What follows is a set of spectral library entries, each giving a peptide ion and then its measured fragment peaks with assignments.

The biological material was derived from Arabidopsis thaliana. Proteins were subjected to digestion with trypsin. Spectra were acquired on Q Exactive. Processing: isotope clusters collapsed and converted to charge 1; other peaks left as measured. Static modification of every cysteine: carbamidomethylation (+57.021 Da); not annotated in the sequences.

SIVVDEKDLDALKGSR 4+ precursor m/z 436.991
(128.1067, 10)
(129.1024, 55)
(136.0759, 11)
(143.2888, 6)
(166.0862, 15)
(171.1489, 23) VV-CO internal
(173.1282, 100) a2
(175.1192, 20) y1
(183.1501, 7)
(187.1094, 6)
(187.1443, 19)
(199.1446, 11) VV internal
(201.1236, 16) b2
(210.0246, 10)
(215.1393, 21)
(218.2113, 8)
(238.2012, 6)
(243.1577, 9)
(254.1492, 9)
(268.1638, 6)
(272.1568, 6)
(279.1703, 8)
(319.1724, 14) y3
(372.4684, 6)
(376.9273, 6)
(376.9837, 6)
(389.5275, 6)
(411.2274, 9) y11³⁺
(418.2031, 6)
(447.2684, 17) y4
(551.8167, 13) y10²⁺
(616.3354, 18) y11²⁺
(631.3878, 16) y6
(743.4398, 8)
(744.4449, 47)
(756.4362, 12)
(859.4968, 12) y8
(974.5094, 6)
(975.5393, 7)
(1346.6768, 32) y12
Match confidence: 99%

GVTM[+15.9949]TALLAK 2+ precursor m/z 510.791
(72.0814, 21) imm. V
(74.0607, 16) imm. T
(84.0450, 5)
(84.0812, 8) imm. K-NH3
(86.0969, 14) imm. L/I
(129.1023, 100) a2
(130.0863, 8) y1-NH3
(147.1128, 18) y1
(151.0629, 4)
(157.0972, 31) b2
(185.0923, 3)
(200.1385, 4) y2-H2O
(203.1024, 4)
(214.0525, 8)
(218.1499, 21) y2
(231.0790, 5) TM[+15.9949]-H2O internal
(240.1340, 4) b3-H2O
(249.0902, 14) TM[+15.9949] internal
(258.1442, 4) b3
(286.1759, 3) TAL internal
(298.2138, 3) ALL internal
(331.2332, 14) y3
(373.2178, 4) y7-H2O²⁺
(399.2617, 3) TALL internal
(400.7465, 10)
(414.7353, 3)
(444.3165, 8) y4
(469.7854, 4)
(501.7844, 5) precursor-H2O²⁺
(515.3549, 13) y5
(516.2482, 4)
(534.2590, 3)
(598.3887, 4) y6-H2O
(616.4016, 43) y6
(699.4305, 7)
(763.4391, 13) y7
(782.4727, 12)
(800.4880, 19) y8-CH4SO
(846.4742, 24) y8-H2O
(864.4846, 38) y8
Match confidence: 99%

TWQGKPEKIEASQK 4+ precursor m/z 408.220
(120.0807, 14)
(129.0658, 15)
(129.1026, 100) y1-H2O
(130.0654, 11)
(130.0862, 13) y1-NH3
(132.0809, 16)
(136.0758, 20)
(147.1129, 16) y1
(151.0500, 10)
(159.0787, 6)
(159.0916, 29) imm. W
(170.0600, 17)
(175.1195, 10)
(186.1234, 7)
(187.0716, 8)
(187.0865, 10)
(201.1213, 7)
(223.1555, 7)
(231.1134, 12)
(240.1339, 10)
(251.1504, 7)
(260.1394, 30) a2
(288.1358, 6) b2
(288.2034, 15)
(298.1186, 7)
(310.1768, 6)
(325.6862, 8)
(355.1964, 8) KPE internal
(378.5361, 6)
(382.7225, 7)
(433.2416, 14) y4
(442.2452, 12)
(514.3530, 7)
(543.3091, 12)
(562.2843, 23) y5
(607.8351, 7) y11²⁺
(628.2828, 13)
(675.3704, 11) y6
(1029.5601, 26) y9
(1325.7065, 22) y12-NH3
Match confidence: 99%

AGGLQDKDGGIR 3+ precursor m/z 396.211
(84.0451, 28) imm. Q-NH3
(84.0815, 64) imm. K-NH3
(86.0971, 100) imm. L/I
(88.0400, 12) imm. D
(99.7158, 5)
(101.0711, 29) a2
(104.1073, 6)
(110.0720, 17)
(118.9005, 5)
(120.0813, 16)
(126.1813, 5)
(129.0660, 15) b2
(129.1026, 68)
(130.2439, 6)
(136.0754, 13)
(143.1180, 21)
(147.1131, 20)
(175.1188, 26) y1
(221.9619, 14)
(222.1535, 5)
(223.3235, 6)
(232.1253, 5)
(244.0915, 5)
(245.1578, 5)
(278.0239, 6)
(285.5786, 5)
(317.6666, 8)
(334.6824, 6)
(402.2480, 17) y4
(436.2148, 16) y8-NH3²⁺
(468.5640, 6)
(470.2726, 45)
(488.3215, 7)
(549.7900, 7)
(645.3659, 7) y6
(691.0400, 7)
(760.3842, 12) y7
(888.4498, 16) y8
(894.2750, 6)
(1115.5813, 36) y11
Match confidence: 99%